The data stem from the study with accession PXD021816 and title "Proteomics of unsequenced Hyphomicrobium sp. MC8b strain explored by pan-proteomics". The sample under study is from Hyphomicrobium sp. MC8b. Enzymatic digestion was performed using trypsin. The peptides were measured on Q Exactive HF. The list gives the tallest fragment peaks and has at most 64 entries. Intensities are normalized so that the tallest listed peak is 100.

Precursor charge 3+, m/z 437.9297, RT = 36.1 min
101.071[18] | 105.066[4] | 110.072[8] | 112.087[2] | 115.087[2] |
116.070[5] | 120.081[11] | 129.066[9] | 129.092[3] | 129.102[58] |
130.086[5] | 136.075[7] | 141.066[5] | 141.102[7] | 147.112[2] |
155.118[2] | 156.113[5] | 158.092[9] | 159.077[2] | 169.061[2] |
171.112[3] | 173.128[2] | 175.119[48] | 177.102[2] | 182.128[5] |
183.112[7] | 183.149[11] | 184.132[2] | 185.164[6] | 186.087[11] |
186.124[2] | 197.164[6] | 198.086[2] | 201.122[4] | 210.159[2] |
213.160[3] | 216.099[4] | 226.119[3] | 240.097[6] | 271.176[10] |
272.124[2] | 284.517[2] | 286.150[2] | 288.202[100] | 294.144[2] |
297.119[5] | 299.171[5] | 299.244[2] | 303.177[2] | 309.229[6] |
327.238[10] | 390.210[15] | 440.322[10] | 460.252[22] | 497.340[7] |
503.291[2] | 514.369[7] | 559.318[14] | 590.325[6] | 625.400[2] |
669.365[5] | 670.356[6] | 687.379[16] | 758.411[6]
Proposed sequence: KVVLGQQVGDLR 99%
Mods: none; Formula: C57H102N18O17; Theoretical neutral mass: 1310.7670 Da; Intensity explained: 57%; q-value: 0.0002; Order not fixed by the main ion series: K1-V3, G9-D10
Fragment annotation:
  175.119 y1
  288.202 y2
  460.252 y4
  559.318 y5
  687.379 y6
  327.238 b3
  440.322 b4
  497.340 b5
  625.400 b6
  158.092 y1-NH3
  271.176 y2-NH3
  669.365 y6-H2O
  670.356 y6-NH3
  210.159 b2-H2O
  309.229 b3-H2O
  155.118 b3-H2O++
  299.244 a3
  171.112 internal LG
  185.164 internal VL-CO
  186.087 internal GQ
  213.160 internal VL
  272.124 internal VGD
  299.171 internal LGQ
  101.071 Imm-Q
  112.087 Imm-R-NH3